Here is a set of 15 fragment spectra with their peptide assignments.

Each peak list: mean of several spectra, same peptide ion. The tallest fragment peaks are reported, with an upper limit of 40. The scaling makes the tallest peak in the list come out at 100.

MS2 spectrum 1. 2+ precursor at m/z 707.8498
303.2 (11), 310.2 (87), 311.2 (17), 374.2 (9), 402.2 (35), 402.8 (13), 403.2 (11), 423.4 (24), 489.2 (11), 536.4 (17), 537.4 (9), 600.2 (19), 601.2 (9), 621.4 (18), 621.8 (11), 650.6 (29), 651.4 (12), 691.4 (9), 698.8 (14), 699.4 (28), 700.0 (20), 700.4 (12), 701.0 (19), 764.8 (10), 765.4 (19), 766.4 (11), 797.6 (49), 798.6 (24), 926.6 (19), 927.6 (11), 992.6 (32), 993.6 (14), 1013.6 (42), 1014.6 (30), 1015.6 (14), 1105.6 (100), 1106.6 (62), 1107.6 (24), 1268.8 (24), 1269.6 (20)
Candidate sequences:
* [+42.0106]-MEVSEFNLLYK 99%
Explained intensity: 77%
Fragment matches:
mz,ion
310.2,y2+
423.4,y3+
536.4,y4+
650.6,y5+
797.6,y6+
926.6,y7+
1013.6,y8+
621.4,y10++
303.2,b2+
402.2,b3+
489.2,b4+
765.4,b6+
992.6,b8+
1105.6,b9+
1268.8,b10+
600.2,b5-H2O+
374.2,a3+
698.8,parent-H2O++
601.2,b5-H2O+ iso1
651.4,y5+ iso1
766.4,b6+ iso1
798.6,y6+ iso1
927.6,y7+ iso1
993.6,b8+ iso1
1014.6,y8+ iso1
1106.6,b9+ iso1

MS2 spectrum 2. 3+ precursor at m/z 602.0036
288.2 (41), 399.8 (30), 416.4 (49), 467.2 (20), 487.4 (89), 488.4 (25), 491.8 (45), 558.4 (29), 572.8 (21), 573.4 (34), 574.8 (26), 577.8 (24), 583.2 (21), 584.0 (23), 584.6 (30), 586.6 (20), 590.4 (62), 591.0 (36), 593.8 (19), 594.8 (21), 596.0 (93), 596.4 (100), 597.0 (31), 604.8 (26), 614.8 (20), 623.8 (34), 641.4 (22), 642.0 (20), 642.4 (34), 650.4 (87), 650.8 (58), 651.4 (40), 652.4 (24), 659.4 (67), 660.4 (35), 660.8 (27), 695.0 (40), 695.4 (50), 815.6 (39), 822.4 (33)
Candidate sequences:
* QELLATAAALYTAAQLR 99%
Explained intensity: 51%
Fragment matches:
mz,ion
288.2,y2+
416.4,y3+
487.4,y4+
558.4,y5+
659.4,y6+
822.4,y7+
574.8,y11++
660.8,y13++
399.8,b8++
491.8,b10++
573.4,b11++
623.8,b12++
695.0,b14++
815.6,b16++
641.4,y6-H2O+
467.2,b4-NH3+
596.4,parent-H2O+++
488.4,y4+ iso1
660.4,y6+ iso1

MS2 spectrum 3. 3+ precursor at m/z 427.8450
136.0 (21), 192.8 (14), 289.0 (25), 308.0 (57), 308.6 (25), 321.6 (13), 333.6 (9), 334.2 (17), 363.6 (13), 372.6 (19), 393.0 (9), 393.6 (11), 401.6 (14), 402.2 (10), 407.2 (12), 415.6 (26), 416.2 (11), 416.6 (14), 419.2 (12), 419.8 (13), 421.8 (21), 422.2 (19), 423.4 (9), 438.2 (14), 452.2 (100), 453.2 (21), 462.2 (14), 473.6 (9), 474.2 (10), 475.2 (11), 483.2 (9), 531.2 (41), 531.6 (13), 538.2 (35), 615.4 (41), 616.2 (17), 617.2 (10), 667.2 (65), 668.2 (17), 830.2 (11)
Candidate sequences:
* GYDAMEYYNR 99%
Explained intensity: 66%
Fragment matches:
mz,ion
289.0,y2+
452.2,y3+
615.4,y4+
372.6,y5++
438.2,y6++
474.2,y7++
531.2,y8++
407.2,b4+
538.2,b5+
667.2,b6+
334.2,b6++
830.2,b7+
415.6,b7++
308.0,a3+ or y4++
421.8,parent-H2O+++
136.0,immonium Y
453.2,y3+ iso1
668.2,b6+ iso1

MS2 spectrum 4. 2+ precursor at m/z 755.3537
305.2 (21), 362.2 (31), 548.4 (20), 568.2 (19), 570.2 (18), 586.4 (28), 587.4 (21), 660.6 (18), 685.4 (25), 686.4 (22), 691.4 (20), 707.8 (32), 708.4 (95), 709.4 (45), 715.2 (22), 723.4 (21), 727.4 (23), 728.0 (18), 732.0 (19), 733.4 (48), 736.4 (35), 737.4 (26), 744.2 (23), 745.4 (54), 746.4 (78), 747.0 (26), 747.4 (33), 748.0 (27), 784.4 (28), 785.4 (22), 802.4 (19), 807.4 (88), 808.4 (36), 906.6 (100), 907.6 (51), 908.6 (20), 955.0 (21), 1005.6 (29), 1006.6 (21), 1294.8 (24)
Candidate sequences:
* NTDSSVVVC[+57.0215]WGASK 99%
Explained intensity: 57%
Fragment matches:
mz,ion
305.2,y3+
362.2,y4+
548.4,y5+
708.4,y6+
807.4,y7+
906.6,y8+
1005.6,y9+
1294.8,y12+
802.4,b8+
691.4,y6-NH3+
586.4,b6-H2O+
685.4,b7-H2O+
784.4,b8-H2O+
746.4,parent-H2O++
709.4,y6+ iso1
808.4,y7+ iso1
907.6,y8+ iso1
1006.6,y9+ iso1

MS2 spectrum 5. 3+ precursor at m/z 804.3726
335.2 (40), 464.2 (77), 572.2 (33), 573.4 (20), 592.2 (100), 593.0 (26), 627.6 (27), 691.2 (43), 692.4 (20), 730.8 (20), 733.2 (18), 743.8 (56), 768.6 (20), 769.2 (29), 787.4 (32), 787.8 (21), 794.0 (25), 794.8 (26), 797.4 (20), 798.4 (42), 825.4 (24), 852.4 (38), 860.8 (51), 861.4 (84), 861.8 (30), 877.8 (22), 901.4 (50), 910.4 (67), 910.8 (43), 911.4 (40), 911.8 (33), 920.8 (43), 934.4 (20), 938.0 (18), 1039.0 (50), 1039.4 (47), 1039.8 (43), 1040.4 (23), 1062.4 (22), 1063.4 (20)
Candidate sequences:
* LETDLSQFQTEVEEAVQEC[+57.0215]R 90%
Explained intensity: 48%
Fragment matches:
mz,ion
335.2,y2+
464.2,y3+
592.2,y4+
691.2,y5+
920.8,y15++
572.2,b5+
787.4,b7+
934.4,b8+
1062.4,b9+
825.4,b14++
860.8,b15++
910.4,b16++
1039.0,b18++
901.4,b16-H2O++
798.4,parent-H2O+++

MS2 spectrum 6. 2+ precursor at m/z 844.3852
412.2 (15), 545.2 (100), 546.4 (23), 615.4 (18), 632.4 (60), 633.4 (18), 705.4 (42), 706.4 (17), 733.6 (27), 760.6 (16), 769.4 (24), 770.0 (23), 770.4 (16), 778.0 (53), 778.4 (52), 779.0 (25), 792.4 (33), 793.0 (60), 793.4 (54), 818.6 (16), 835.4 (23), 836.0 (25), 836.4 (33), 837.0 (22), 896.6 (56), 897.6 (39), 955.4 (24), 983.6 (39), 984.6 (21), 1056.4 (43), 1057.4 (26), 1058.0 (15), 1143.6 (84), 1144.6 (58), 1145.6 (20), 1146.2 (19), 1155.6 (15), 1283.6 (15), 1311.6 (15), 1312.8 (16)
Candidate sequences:
* KYLQVTYSC[+57.0215]PANED 99%
Explained intensity: 64%
Fragment matches:
mz,ion
545.2,y5+
705.4,y6+
792.4,y7+
955.4,y8+
1056.4,y9+
1155.6,y10+
1283.6,y11+
632.4,b5+
733.6,b6+
896.6,b7+
983.6,b8+
1143.6,b9+
1311.6,b11+
778.0,b13++
615.4,b5-NH3+
835.4,parent-H2O++
633.4,b5+ iso1
706.4,y6+ iso1
897.6,b7+ iso1
984.6,b8+ iso1
1057.4,y9+ iso1
1144.6,b9+ iso1

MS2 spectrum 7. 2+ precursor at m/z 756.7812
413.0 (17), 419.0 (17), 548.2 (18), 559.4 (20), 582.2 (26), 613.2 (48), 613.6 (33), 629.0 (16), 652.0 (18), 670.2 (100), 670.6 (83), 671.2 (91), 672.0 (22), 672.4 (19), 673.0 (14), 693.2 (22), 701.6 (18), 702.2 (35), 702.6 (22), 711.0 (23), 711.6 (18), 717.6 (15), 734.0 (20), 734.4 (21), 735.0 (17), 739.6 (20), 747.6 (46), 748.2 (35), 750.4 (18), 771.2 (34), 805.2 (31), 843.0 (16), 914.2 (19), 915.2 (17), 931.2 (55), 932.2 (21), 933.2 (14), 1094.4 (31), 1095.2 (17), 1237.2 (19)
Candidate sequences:
* GDDMYC[+57.0215]TPC[+57.0215]HEK 99%
Explained intensity: 46%
Fragment matches:
mz,ion
413.0,y3+
670.2,y5+
771.2,y6+
931.2,y7+
1094.4,y8+
613.2,y9++
670.6,y10++
419.0,b4+
582.2,b5+
843.0,b7+
1237.2,b10+
914.2,y7-NH3+
747.6,parent-H2O++
932.2,y7+ iso1

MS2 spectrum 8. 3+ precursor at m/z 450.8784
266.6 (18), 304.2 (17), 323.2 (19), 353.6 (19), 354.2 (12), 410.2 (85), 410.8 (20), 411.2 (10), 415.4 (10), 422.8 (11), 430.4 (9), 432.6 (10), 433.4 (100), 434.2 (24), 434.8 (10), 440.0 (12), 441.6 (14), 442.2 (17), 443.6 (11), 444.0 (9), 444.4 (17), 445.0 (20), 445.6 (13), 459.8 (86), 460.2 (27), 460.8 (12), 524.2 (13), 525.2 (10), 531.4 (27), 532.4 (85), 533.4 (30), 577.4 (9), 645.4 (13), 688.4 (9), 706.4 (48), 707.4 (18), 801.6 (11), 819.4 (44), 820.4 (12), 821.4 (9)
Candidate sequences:
* M[+15.9949]DATAAELVEER 99%
Explained intensity: 62%
Fragment matches:
mz,ion
304.2,y2+
433.4,y3+
532.4,y4+
645.4,y5+
577.4,b6+
706.4,b7+
819.4,b8+
410.2,b8++
459.8,b9++
445.0,parent-H2O+++
434.2,y3+ iso1
533.4,y4+ iso1
707.4,b7+ iso1
820.4,b8+ iso1

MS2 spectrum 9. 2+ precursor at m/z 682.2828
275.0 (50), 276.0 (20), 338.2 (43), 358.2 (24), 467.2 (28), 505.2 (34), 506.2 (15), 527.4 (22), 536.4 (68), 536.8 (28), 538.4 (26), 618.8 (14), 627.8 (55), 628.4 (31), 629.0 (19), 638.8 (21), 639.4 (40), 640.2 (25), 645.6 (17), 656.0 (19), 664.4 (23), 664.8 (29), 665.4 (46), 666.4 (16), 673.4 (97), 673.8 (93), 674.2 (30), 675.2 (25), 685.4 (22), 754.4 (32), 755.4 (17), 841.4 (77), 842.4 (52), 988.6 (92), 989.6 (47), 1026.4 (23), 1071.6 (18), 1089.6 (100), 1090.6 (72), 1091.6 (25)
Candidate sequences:
* NC[+57.0215]TFSDTAEYR 99%
Explained intensity: 57%
Fragment matches:
mz,ion
338.2,y2+
467.2,y3+
538.4,y4+
639.4,y5+
754.4,y6+
841.4,y7+
988.6,y8+
1089.6,y9+
275.0,b2+
1026.4,b9+
1071.6,y9-H2O+
358.2,b3-H2O+
505.2,b4-H2O+
673.4,parent-H2O++
755.4,y6+ iso1
842.4,y7+ iso1
989.6,y8+ iso1
1090.6,y9+ iso1

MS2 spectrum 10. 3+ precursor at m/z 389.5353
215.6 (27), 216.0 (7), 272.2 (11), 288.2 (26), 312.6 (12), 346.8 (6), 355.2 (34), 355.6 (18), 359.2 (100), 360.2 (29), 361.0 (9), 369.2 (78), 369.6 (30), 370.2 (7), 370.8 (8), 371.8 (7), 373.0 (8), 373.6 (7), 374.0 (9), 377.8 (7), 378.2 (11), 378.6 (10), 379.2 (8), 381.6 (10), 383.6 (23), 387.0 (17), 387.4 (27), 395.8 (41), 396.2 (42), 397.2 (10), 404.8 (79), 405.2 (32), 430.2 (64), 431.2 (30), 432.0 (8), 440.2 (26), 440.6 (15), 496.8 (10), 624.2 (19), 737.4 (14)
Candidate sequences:
* NHQEDLAALR 99%
Explained intensity: 60%
Fragment matches:
mz,ion
288.2,y2+
359.2,y3+
430.2,y4+
215.6,y4++
272.2,y5++
624.2,b5+
312.6,b5++
737.4,b6+
369.2,b6++
404.8,b7++
440.2,b8++
496.8,b9++
395.8,b7-H2O++
383.6,parent-H2O+++
360.2,y3+ iso1

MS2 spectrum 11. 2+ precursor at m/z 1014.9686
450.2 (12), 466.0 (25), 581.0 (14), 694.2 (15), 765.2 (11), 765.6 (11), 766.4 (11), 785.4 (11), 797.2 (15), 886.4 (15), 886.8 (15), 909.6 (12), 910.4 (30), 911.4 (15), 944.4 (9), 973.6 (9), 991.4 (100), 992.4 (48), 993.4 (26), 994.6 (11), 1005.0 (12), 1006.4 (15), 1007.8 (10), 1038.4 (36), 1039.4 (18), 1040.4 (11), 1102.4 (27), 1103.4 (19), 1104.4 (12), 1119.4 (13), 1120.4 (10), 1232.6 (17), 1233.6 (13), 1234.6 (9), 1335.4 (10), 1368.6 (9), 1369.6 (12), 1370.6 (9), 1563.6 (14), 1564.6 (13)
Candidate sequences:
* AADIEC[+57.0215]HLQPTVIDC[+57.0215]MR 99%
Explained intensity: 71%
Fragment matches:
mz,ion
466.0,y3+
581.0,y4+
694.2,y5+
991.4,y8+
1119.4,y9+
1232.6,y10+
1369.6,y11+
765.2,y12++
886.4,y14++
797.2,b7+
910.4,b8+
1038.4,b9+
1335.4,b12+
1563.6,b14+
1102.4,y9-NH3+
911.4,b8+ iso1
992.4,y8+ iso1
1039.4,b9+ iso1
1103.4,y9-NH3+ iso1
1120.4,y9+ iso1
1233.6,y10+ iso1
1370.6,y11+ iso1
1564.6,b14+ iso1

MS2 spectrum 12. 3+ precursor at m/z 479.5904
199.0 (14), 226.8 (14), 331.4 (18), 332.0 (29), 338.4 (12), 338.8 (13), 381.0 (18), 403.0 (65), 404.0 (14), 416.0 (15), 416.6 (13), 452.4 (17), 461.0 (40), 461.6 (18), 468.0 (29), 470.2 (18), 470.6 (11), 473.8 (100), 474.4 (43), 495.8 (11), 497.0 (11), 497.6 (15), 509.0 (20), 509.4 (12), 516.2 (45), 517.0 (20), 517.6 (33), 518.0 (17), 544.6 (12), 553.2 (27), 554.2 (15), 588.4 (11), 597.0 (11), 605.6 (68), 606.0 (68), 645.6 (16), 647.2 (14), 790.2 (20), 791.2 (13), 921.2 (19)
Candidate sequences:
* LISYGAANMLAGQK 99%
Explained intensity: 59%
Fragment matches:
mz,ion
332.0,y3+
403.0,y4+
516.2,y5+
647.2,y6+
381.0,y7++
416.6,y8++
605.6,y12++
338.8,b7++
790.2,b8+
921.2,b9+
461.0,b9++
517.6,b10++
553.2,b11++
645.6,b13++
199.0,a2+
452.4,y9++ or b9-H2O++
473.8,parent-H2O+++
404.0,y4+ iso1
791.2,b8+ iso1

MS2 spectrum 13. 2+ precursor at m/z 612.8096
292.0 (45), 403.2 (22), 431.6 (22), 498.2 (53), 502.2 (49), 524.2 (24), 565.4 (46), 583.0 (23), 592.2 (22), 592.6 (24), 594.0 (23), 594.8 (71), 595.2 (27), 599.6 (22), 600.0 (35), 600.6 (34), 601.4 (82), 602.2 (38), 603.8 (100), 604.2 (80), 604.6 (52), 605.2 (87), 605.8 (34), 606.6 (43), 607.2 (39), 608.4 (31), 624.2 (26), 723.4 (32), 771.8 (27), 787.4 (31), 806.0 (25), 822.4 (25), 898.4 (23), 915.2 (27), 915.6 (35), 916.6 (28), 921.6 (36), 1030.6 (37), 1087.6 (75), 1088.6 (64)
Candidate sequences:
* HGDQWVVVER 99%
Explained intensity: 38%
Fragment matches:
mz,ion
403.2,y3+
502.2,y4+
601.4,y5+
787.4,y6+
915.6,y7+
1030.6,y8+
1087.6,y9+
624.2,b5+
723.4,b6+
822.4,b7+
921.6,b8+
603.8,parent-H2O++
1088.6,y9+ iso1

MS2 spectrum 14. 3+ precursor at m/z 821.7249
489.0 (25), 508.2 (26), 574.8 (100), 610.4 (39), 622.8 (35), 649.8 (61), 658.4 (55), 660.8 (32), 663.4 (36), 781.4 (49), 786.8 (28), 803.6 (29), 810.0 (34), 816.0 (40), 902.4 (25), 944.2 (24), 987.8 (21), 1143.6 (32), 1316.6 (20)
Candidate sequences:
* C[+57.0215]VNAVSATVLQTAPC[+57.0215]DISSEGQR 90%
Explained intensity: 84%
Fragment matches:
mz,ion
489.0,y4+
663.4,y6+
574.8,y10++
610.4,y11++
660.8,y12++
781.4,y14++
803.6,b8+
902.4,b9+
508.2,b10++
1143.6,b11+
622.8,b12++
658.4,b13++
786.8,b15++
944.2,b18++
987.8,b19++
816.0,parent-H2O+++

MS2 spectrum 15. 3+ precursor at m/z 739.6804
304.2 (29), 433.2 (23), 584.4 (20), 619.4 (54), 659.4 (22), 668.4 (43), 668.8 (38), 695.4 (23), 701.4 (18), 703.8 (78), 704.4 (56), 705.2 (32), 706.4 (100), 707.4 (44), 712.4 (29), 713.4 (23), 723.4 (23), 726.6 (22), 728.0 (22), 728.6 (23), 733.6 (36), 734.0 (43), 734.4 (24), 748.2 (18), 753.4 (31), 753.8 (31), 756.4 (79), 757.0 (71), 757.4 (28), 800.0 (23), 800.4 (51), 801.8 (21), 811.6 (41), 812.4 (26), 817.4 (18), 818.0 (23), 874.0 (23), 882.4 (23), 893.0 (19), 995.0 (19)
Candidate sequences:
* NDLQLQVASEGENLSDAEER 90%
Explained intensity: 54%
Fragment matches:
mz,ion
304.2,y2+
433.2,y3+
619.4,y5+
706.4,y6+
668.4,y12++
703.8,y13++
753.8,y14++
817.4,y15++
874.0,y16++
584.4,b5+
712.4,b6+
811.6,b7+
756.4,b14++
800.0,b15++
893.0,b17++
659.4,y12-H2O++
734.0,parent-H2O+++
707.4,y6+ iso1
812.4,b7+ iso1

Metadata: The sample derives from Danio rerio. Fragmentation technique: CID. Fragment m/z values are accurate only to about 0.5.